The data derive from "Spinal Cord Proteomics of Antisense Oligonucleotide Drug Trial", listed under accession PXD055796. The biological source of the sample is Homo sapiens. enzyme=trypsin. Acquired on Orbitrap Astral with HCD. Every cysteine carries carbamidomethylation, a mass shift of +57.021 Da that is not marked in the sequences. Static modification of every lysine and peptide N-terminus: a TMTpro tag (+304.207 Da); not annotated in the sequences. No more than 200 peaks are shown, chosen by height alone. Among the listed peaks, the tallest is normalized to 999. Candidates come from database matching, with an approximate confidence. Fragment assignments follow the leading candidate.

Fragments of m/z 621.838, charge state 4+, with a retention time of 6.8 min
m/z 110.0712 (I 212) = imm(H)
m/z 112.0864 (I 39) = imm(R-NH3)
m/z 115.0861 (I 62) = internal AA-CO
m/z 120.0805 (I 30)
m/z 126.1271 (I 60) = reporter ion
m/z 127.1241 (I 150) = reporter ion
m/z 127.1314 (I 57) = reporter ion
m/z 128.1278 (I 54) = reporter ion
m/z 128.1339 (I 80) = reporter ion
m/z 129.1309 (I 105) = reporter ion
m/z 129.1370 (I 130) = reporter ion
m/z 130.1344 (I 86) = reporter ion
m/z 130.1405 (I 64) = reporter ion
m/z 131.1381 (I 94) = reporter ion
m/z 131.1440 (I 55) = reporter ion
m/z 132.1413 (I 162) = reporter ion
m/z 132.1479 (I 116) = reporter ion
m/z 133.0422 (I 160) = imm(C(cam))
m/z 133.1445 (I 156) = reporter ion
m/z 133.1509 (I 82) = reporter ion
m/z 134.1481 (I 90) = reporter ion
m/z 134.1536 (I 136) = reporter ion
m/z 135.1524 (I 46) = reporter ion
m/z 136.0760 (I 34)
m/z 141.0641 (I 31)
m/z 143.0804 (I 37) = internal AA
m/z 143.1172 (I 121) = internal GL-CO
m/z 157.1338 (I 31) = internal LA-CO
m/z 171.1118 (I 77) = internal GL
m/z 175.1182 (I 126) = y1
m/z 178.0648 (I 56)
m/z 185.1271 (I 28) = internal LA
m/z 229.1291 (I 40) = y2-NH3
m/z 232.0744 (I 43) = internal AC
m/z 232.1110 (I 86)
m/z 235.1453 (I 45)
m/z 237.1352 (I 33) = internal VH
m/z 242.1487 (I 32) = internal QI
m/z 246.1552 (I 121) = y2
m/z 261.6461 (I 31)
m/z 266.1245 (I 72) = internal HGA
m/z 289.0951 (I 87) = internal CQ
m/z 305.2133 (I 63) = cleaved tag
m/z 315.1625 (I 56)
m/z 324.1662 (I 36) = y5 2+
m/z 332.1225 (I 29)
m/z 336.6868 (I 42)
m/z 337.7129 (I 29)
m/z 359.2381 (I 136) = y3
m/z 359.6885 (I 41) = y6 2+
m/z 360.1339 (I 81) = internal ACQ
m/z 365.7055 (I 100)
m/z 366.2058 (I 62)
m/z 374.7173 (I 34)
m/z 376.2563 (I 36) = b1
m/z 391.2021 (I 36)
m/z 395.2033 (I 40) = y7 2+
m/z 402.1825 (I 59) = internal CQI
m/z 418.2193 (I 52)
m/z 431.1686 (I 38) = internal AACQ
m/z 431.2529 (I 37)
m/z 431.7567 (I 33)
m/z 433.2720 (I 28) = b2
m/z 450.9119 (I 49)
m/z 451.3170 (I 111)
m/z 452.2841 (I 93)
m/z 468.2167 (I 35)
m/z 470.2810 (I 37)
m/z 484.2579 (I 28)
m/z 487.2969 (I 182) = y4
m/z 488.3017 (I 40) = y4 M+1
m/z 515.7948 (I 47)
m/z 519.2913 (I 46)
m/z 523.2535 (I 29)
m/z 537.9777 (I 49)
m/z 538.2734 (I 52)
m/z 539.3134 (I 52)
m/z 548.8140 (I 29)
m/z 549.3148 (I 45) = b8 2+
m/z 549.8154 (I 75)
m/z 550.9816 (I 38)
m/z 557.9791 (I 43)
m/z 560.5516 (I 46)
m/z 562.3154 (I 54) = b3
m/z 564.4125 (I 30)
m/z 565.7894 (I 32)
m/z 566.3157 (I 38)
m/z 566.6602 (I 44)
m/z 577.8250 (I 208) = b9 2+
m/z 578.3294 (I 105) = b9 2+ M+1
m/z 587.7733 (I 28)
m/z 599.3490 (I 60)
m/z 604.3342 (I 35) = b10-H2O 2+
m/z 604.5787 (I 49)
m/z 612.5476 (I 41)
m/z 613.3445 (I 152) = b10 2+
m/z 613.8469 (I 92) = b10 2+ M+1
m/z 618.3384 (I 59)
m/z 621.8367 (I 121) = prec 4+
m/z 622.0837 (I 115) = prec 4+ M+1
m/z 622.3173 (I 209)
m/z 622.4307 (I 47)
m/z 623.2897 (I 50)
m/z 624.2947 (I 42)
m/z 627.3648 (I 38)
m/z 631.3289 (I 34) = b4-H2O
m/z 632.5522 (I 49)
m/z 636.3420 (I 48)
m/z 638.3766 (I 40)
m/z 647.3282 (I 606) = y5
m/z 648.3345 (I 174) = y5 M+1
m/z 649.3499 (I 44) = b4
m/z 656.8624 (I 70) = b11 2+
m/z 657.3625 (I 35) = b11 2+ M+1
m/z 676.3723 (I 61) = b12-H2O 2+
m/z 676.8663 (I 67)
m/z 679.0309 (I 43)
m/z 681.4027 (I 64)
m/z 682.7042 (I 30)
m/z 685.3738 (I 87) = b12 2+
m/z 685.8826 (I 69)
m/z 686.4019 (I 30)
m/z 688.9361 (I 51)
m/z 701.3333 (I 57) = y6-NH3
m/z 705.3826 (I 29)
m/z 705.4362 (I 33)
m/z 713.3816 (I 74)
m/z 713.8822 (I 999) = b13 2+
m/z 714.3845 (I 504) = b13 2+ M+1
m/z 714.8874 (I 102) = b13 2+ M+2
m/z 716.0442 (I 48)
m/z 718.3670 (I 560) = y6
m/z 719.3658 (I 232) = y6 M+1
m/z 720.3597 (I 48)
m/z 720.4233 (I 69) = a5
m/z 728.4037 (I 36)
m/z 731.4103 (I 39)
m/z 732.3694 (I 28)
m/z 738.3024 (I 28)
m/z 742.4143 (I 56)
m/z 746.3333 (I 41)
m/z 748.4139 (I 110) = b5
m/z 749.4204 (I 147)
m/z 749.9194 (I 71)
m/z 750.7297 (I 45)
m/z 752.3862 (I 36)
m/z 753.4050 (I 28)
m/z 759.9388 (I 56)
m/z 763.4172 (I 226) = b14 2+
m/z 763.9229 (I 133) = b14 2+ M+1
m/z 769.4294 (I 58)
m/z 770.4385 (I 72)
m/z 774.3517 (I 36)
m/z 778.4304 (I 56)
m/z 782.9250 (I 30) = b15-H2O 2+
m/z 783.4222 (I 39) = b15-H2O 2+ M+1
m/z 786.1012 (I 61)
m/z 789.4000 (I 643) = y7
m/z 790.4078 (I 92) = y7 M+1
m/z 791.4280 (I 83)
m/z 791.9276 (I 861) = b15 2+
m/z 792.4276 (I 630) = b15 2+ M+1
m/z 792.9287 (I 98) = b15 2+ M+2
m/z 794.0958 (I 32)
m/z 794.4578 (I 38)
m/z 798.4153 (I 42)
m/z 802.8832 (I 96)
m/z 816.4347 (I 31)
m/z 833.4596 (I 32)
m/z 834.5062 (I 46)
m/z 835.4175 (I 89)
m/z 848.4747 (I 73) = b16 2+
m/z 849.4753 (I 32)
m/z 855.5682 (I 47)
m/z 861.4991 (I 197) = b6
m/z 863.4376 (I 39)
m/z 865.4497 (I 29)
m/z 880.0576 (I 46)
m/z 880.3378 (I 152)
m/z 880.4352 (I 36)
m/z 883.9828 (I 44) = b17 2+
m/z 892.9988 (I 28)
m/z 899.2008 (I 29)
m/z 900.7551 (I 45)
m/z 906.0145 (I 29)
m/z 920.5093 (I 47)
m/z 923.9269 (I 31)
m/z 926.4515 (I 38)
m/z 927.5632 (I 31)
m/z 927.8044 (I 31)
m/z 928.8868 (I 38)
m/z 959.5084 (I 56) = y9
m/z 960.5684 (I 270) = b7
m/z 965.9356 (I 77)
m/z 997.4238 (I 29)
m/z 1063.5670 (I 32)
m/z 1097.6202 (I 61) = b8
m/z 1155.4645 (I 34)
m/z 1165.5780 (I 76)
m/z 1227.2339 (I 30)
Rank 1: AGESVLVHGASGGVGLAACQIAR
Posterior probability: 99%
Next best: none
Modifications: only the fixed ones
Intensity explained: 68%
Source protein: Quinone oxidoreductase (CRYZ, Q08257)
Precursor neutral mass: 2483.323 Da